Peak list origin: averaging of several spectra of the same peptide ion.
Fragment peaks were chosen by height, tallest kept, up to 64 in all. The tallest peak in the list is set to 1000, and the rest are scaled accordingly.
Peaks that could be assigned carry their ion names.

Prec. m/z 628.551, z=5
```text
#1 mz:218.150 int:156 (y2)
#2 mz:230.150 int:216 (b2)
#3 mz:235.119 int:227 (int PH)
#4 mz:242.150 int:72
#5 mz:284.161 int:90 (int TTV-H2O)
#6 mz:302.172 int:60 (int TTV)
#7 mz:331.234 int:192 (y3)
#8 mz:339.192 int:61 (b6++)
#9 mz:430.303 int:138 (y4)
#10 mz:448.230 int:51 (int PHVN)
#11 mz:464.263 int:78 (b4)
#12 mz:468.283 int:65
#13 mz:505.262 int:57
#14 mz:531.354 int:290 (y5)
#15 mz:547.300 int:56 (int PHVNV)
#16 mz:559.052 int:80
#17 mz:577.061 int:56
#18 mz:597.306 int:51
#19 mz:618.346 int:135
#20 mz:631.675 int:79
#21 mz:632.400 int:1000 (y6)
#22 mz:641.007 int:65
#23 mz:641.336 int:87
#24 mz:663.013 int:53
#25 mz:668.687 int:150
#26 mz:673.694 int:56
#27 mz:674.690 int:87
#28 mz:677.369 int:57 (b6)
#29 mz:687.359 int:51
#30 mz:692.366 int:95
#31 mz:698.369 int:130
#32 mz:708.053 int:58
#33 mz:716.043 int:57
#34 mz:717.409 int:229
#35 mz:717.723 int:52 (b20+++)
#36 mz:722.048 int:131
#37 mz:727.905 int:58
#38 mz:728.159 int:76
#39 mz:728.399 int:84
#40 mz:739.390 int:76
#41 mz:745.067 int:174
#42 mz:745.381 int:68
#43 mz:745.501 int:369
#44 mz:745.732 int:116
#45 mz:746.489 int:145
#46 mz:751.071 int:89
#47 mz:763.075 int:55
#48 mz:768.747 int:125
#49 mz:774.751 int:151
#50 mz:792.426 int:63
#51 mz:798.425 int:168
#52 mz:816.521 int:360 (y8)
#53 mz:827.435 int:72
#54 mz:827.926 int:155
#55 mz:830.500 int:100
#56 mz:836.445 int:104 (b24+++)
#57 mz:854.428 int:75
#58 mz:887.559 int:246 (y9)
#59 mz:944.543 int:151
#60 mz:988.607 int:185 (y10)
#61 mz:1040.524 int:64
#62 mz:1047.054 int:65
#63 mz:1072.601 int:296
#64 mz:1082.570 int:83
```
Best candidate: TKPHVNVGTIGHVDHGK[+58.0055]TTLTAAITTVLAK, good, 90%
PTMs: carboxymethylation on K17
Theoretical neutral mass: 3137.7197 Da
Explained intensity: 43%

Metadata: The sample was prepared from Escherichia coli. Fragmentation = HCD.